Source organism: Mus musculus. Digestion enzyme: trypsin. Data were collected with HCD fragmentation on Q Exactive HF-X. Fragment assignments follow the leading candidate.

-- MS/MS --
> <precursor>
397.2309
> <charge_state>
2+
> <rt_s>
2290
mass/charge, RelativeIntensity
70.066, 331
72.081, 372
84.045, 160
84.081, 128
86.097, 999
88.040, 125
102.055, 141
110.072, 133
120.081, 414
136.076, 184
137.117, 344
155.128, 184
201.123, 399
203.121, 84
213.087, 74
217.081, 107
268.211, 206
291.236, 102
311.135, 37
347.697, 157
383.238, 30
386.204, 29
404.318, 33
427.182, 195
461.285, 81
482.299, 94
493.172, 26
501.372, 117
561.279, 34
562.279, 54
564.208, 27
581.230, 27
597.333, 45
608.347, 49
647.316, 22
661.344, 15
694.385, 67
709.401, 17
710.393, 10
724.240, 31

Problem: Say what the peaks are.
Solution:
immonium P 70.066
immonium V 72.081
immonium L/I 86.097
immonium D 88.040
y1-H2O+ 137.117
y1+ 155.128
int(PD) 213.087
y2+ 268.211
y6++ 347.697
y3+ 383.238
int(PDVD) 427.182
y5+ 597.333
y6+ 694.385

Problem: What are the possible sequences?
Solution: VPDVDIK[Label:13C(6)15N(2)]
Conf.: very high, 99%

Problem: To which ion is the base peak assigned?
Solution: The peak at m/z 86.097 is immonium L/I: the immonium ion of leucine or isoleucine.

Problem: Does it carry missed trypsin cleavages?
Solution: Missed cleavages: none.

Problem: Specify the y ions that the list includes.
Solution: y1, y2, y3, y5 and y6.

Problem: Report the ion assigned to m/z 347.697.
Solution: Ion y6++ is the peak at m/z 347.697: the last 6 residues (PDVDIK), charge 2+.